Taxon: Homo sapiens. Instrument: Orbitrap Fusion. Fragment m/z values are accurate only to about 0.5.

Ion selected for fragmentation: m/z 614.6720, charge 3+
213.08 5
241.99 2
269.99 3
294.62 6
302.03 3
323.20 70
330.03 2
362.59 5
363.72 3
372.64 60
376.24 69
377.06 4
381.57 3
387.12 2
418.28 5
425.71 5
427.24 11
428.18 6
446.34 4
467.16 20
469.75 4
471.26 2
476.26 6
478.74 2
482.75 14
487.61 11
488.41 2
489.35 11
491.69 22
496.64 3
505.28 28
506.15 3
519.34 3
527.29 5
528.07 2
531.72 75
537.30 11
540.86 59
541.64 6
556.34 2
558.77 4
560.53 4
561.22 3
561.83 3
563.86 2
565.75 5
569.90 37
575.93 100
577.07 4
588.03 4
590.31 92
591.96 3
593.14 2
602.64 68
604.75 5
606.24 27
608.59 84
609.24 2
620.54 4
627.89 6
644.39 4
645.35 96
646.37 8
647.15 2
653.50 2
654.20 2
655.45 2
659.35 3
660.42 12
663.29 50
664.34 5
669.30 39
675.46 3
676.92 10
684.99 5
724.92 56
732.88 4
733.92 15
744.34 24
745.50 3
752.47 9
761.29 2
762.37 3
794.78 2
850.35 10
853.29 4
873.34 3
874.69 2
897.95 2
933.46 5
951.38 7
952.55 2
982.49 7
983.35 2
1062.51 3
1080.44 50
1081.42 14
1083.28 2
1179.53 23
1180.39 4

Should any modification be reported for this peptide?
Yes, record a TMT 6/10/11-plex tag on the N-terminus, phosphorylation on S4 and a TMT 6/10/11-plex tag on K12.

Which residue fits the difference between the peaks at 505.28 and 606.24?
For a gap of 100.96, the match is threonine (T), with residue mass 101.05.

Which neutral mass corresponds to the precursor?
It comes to 1840.994 Da, via (m/z − 1.00728) × 3.

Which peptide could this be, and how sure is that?
- (tmt)-LQLS(ph)VTEVGTEK(tmt): firm

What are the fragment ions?
y(1): 376.24
y(1) 13C: 377.06
b(6)-H3PO4 2+: 427.24
y(6) 2+: 446.34
b(6)-H2O 2+: 467.16
b(2): 471.26
y(7)-H2O 2+: 487.61
b(7)-H3PO4 2+: 491.69
y(2): 505.28
y(2) 13C: 506.15
b(7)-H2O 2+: 531.72
y(8)-H2O 2+: 537.30
b(7) 2+: 540.86
a(3): 556.34
b(9)-H3PO4 2+: 569.90
b(8) 2+: 590.31
y(3): 606.24
parent-H2O 3+: 608.59
y(4)-H2O: 645.35
y(4)-H2O 13C: 646.37
b(10)-H2O 2+: 660.42
y(4): 663.29
y(4) 13C: 664.34
b(10) 2+: 669.30
b(11)-H2O 2+: 724.92
b(11) 2+: 733.92
y(5)-H2O: 744.34
y(5)-H2O 13C: 745.50
b(5)-H3PO4: 752.47
y(5): 762.37
b(5): 850.35
b(6)-H2O: 933.46
b(6): 951.38
b(6) 13C: 952.55
b(7)-H3PO4: 982.49
b(7)-H3PO4 13C: 983.35
b(7): 1080.44
b(7) 13C: 1081.42
b(8): 1179.53
b(8) 13C: 1180.39

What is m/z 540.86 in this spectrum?
Ion b(7) 2+ is the peak at m/z 540.86: the first 7 residues (LQLSVTE), charge 2+.

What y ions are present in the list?
y1, y2, y3, y4, y5 and y6.

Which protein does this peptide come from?
Afadin (AFDN, P55196), residues 421 to 432.

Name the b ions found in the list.
b2, b5, b6, b7, b8, b10 and b11.